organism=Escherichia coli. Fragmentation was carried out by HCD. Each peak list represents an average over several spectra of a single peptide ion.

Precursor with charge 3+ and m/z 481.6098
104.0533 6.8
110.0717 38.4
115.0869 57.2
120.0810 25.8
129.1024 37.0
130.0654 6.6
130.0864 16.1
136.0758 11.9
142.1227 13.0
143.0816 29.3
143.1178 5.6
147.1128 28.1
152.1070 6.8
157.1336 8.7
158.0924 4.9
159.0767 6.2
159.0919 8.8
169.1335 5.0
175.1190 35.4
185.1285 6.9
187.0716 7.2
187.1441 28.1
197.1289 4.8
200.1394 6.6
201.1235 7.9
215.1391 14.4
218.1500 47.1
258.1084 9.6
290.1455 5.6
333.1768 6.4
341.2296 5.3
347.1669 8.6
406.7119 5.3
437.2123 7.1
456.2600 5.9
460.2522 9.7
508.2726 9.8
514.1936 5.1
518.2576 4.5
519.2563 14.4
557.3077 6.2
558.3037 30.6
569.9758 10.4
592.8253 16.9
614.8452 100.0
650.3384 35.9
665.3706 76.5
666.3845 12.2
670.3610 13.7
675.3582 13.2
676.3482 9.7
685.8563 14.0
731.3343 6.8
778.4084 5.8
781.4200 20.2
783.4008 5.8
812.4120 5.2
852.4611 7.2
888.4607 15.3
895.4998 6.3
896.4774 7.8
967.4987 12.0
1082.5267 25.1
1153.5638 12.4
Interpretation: LTIARPSMLLGDR 99%
Chemical formula: C62H111N19O18S | Matched intensity: 33% | Bonds covered: 8 of 12 | From protein: Putative NAD(P)-binding protein YraR (yraR, P45469)
Labelled peaks: immonium M at 104.0533, y1-NH3 at 158.0924, y1 at 175.1190, a2 at 187.1441, b2-H2O at 197.1289, b2 at 215.1391, y2 at 290.1455, internal IAR at 341.2296, y3 at 347.1669, y4 at 460.2522, y10(2+) at 558.3037, y11(2+) at 614.8452, y12(2+) at 665.3706, y8 at 888.4607